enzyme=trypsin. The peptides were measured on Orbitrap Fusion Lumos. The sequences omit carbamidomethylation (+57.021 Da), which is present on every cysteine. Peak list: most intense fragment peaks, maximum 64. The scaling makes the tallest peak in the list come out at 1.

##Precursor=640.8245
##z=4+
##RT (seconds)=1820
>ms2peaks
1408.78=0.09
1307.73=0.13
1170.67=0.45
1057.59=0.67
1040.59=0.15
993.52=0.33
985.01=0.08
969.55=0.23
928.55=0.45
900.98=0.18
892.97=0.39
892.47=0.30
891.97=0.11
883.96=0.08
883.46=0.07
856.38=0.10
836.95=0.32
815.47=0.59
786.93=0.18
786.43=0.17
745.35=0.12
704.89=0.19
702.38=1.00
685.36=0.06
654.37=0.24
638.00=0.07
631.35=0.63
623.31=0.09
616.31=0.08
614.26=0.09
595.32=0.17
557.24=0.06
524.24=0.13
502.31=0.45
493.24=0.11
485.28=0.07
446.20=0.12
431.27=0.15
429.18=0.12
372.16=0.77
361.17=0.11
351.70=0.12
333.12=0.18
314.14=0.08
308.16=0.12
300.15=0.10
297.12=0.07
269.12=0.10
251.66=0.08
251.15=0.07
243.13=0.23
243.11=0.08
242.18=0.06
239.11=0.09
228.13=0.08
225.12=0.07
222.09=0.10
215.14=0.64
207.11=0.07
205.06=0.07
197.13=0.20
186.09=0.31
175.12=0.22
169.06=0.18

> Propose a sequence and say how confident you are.
EIM[+15.9949]GQGQQTYTHLELLAEAQKR
Estimated confidence: confident, 99%

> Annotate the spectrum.
  175.12 y1
  186.09 internal GQ
  205.06 internal M[+15.9949]G
  215.14 a2
  225.12 b2-H2O
  239.11 internal TH
  243.11 internal GQG
  243.13 b2
  251.15 internal HL
  251.66 y4²⁺
  314.14 internal QGQ
  333.12 internal M[+15.9949]GQ
  351.70 y6²⁺
  372.16 b3-H2O
  429.18 b4-H2O
  431.27 y3
  446.20 internal IM[+15.9949]GQ
  485.28 y4-NH3
  502.31 y4
  557.24 b5-H2O
  614.26 b6-H2O
  631.35 y5
  654.37 y11²⁺
  685.36 y6-NH3
  702.38 y6
  704.89 y12²⁺
  786.43 y13²⁺
  786.93 y13²⁺ isotope
  815.47 y7
  836.95 y14²⁺
  891.97 y15-H2O²⁺
  892.47 y15-NH3²⁺
  892.97 y15-NH3²⁺ isotope
  900.98 y15²⁺
  928.55 y8
  985.01 y17-NH3²⁺
  993.52 y17²⁺
  1057.59 y9
  1170.67 y10
  1307.73 y11
  1408.78 y12

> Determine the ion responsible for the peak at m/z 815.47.
The ion y7 accounts for m/z 815.47: the last 7 residues (LAEAQKR), charge 1+.

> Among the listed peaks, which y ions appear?
y1, y3, y4, y5, y6, y7, y8, y9, y10, y11, y12, y13, y14, y15 and y17.

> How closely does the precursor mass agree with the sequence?
The computed m/z is 640.8261; the error is therefore -2.4 ppm.

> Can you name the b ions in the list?
b2.